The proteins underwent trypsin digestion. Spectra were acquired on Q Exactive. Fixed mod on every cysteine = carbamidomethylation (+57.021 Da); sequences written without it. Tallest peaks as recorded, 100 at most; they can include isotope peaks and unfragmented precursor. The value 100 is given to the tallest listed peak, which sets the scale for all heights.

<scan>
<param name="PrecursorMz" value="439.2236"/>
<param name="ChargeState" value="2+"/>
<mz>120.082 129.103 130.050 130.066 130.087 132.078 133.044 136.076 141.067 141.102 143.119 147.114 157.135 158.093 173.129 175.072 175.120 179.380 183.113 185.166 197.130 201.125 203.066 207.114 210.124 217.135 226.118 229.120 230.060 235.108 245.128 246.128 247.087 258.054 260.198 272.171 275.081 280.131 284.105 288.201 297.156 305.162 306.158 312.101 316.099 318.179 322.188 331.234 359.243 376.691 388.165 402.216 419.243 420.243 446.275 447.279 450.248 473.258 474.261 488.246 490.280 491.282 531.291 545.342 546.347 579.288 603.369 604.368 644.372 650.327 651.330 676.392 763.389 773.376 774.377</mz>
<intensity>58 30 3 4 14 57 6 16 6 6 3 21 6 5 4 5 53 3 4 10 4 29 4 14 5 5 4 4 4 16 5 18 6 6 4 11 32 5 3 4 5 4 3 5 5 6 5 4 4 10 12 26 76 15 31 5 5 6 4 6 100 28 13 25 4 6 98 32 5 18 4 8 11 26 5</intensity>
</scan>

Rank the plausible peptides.
NCLAPFR
Match confidence: 0.99
Next best: n/a

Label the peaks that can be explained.
* 120.082 = F immonium
* 133.044 = C(cam) immonium
* 158.093 = y1-NH3
* 175.120 = y1
* 217.135 = int. PF-CO
* 245.128 = int. PF
* 247.087 = a2
* 258.054 = b2-NH3
* 275.081 = b2
* 305.162 = y2-NH3
* 322.188 = y2
* 388.165 = b3
* 402.216 = y3-NH3
* 419.243 = y3
* 420.243 = y3 13C
* 473.258 = y4-NH3
* 490.280 = y4
* 491.282 = y4 13C
* 603.369 = y5
* 604.368 = y5 13C
* 763.389 = y6

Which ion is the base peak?
m/z 490.280: y4, the last 4 residues (APFR), charge 1+.

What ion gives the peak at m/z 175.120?
m/z 175.120 is due to y1, that is, the last residue (R), charge 1+.

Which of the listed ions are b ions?
b2 and b3.